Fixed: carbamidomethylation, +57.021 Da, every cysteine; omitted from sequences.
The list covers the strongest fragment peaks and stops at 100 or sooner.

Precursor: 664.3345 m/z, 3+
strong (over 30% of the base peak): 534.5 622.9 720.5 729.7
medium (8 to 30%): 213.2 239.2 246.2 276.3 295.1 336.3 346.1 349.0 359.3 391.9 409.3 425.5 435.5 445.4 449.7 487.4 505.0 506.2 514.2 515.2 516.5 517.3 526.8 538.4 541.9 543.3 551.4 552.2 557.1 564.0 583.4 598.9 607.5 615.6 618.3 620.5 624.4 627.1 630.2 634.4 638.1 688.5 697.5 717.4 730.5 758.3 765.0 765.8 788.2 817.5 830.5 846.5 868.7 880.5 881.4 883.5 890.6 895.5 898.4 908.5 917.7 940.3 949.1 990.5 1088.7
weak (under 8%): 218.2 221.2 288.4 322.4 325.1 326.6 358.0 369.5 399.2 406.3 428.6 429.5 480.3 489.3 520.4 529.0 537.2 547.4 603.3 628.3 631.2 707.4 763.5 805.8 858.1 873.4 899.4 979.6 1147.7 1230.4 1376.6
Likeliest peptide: VLSYAPGPLDTDM[Oxidation]QQIAR
Reliability: 99%
Modified residues: oxidation on M13 | Molecular formula: C86H139N23O29S | Monoisotopic mass: 1989.9830 Da | Mass error: -0.7 ppm | Bond coverage: 10 of 17 | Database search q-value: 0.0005 | Measured neutral mass: 1989.982 Da | Order not shown by the fragments: V1-L2, P6-G7, P8-L9, D10-M13, A17-R18
Interpreted peaks:
ion	m/z
b2	213.2
y2	246.2
y3	359.3
b4-H2O	445.4
y4	487.4
b5-H2O	516.5
b5	534.5
y9(2+)	547.4
y5 or b12(2+)	615.6
b7	688.5
y13-H2O(2+)	720.5
y13(2+)	729.7
y14(2+)	765.0
y15(2+)	846.5
b9	898.4
b9 M+1	899.4
b13	1376.6

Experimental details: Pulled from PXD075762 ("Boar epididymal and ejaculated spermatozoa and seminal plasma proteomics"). The sample is from Sus scrofa domesticus. The study characterises the proteomes of boar epididymal spermatozoa, ejaculated spermatozoa and seminal plasma to identify seminal plasma proteins bound to ejaculated sperm. Pooled samples from several boars were separated by SDS-PAGE into 20 gel bands each, and each band was analysed by nanoLC-MS/MS, in technical triplicate for the sperm samples. Conditions of this sample: strain: Pietrain; material: epididymal spermatozoa; health: mature fertile; fraction: gel band 17; extract: SDS extraction, SDS-PAGE in-gel tryptic digest. Digested with trypsin. The spectra come from LTQ Orbitrap Velos, and fragmentation was by CID. The fragment scans are low resolution (about ±0.5 m/z).